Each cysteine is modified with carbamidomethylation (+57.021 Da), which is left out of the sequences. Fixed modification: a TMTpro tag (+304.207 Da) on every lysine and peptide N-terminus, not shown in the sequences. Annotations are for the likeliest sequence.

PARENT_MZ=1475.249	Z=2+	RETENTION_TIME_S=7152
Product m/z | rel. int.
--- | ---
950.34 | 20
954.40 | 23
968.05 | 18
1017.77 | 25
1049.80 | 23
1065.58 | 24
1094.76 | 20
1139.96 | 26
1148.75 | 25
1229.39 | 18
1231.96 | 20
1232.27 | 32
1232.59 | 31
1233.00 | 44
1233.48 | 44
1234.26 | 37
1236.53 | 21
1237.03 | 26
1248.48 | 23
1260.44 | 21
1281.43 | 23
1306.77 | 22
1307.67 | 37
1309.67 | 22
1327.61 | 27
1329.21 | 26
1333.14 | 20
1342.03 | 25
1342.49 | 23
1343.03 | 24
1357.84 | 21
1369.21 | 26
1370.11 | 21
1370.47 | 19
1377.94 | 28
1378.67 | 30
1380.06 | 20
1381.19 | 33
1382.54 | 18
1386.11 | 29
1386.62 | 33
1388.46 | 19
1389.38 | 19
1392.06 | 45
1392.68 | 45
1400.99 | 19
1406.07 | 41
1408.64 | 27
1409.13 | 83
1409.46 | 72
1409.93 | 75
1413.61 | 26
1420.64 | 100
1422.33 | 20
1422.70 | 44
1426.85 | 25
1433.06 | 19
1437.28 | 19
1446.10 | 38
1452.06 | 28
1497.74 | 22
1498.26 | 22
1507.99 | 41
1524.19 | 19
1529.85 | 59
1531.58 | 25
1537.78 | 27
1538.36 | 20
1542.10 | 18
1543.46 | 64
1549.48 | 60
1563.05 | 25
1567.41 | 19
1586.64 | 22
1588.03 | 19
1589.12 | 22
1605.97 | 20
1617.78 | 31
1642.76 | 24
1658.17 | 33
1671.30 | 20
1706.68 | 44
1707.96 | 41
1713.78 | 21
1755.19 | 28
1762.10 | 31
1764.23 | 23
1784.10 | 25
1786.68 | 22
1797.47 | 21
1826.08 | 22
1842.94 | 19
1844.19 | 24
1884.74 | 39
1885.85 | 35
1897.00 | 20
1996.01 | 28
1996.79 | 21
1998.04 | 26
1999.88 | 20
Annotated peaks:
m/z 954.40: y8
m/z 1065.58: b7
m/z 1236.53: b9
m/z 1281.43: y11
m/z 1307.67: b10
m/z 1382.54: y12
m/z 1420.64: b11
m/z 1529.85: y13
m/z 1642.76: y14
m/z 1713.78: y15
m/z 1884.74: y17
m/z 1885.85: y17 M+1
m/z 1897.00: b15
m/z 1996.01: b16
m/z 1998.04: y18
Interpretation: DGFQLSLGNALFTDLVVDVQDTFM (fair, 80%); or none of these (speculative, 20%)
Measured neutral mass: 2948.483 Da

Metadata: Biological source: Macaca mulatta. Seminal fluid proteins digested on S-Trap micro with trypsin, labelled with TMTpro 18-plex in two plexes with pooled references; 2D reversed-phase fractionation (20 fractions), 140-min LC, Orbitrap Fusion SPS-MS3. Sample conditions: run type: fraction series; material: seminal fluid; mixed conditions: pre-THC, moderate THC, heavy THC and post-discontinuation samples plus pooled reference. Peptides were generated by digestion with trypsin. Data were collected on Orbitrap Fusion. Fragments were measured at unit resolution, so match them within 0.5 m/z.